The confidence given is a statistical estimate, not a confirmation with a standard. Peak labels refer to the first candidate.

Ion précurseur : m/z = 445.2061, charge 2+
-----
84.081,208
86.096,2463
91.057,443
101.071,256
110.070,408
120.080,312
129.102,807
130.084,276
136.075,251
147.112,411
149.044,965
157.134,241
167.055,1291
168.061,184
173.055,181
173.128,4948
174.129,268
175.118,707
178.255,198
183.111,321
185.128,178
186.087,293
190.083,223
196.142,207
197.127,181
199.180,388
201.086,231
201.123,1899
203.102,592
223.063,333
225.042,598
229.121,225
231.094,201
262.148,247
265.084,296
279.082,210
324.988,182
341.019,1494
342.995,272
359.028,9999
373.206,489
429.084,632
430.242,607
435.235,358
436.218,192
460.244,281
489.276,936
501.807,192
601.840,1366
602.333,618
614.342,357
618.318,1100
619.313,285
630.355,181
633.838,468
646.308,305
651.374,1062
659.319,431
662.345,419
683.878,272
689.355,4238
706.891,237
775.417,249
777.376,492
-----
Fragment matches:
| m/z | ion |
|---|---|
| 129.102 | y1-H2O |
| 430.242 | y3 |
| 203.102 | a2 |
| 659.319 | y5 |
| 147.112 | y1 |
| 130.084 | y1-NH3 |
| 84.081 | immonium K-NH3 |
| 231.094 | b2 |
Interpretation: TENDPWK (0.70)
Neutral mass: 888.398 Da

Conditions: Sample conditions: organism: Saccharomyces cerevisiae. Cleaved with trypsin. The spectra were recorded with HCD fragmentation.